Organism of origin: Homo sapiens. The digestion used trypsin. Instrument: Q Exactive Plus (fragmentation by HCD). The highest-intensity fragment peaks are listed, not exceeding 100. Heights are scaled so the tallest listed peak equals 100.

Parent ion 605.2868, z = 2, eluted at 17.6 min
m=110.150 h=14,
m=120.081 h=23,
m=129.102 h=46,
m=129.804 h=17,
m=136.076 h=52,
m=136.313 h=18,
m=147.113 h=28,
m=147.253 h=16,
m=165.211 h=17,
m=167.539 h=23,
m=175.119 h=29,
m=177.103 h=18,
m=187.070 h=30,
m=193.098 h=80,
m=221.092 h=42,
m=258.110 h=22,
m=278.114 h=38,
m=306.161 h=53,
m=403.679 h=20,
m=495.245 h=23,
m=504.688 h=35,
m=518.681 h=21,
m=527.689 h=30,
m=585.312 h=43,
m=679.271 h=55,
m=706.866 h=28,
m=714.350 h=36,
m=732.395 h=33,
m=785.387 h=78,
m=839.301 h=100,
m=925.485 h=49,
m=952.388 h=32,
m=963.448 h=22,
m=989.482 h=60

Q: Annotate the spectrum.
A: y1+ 147.11 | y4+ 585.31 | y5+ 714.35 | y6+ 785.39 | y8+ 989.48 | y8++ 495.25 | b2+ 221.09 | b3+ 278.11 | y1-H2O+ 129.10 | y8-CH4SO+ 925.49 | a2+ 193.10 | Imm-F 120.08 | Imm-Y 136.08

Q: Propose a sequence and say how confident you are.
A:
1. GYGFAEYM(ox)KK (confidence 0.99)

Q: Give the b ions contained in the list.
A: b2 and b3.

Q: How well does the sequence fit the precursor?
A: The calculated value is m/z 605.2841, and the resulting error is +4.5 ppm.

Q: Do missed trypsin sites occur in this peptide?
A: The sequence shows 1: after K9.

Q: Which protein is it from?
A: Ribonucleoprotein PTB-binding 1 (RAVER1, Q8IY67), residues 174 to 183.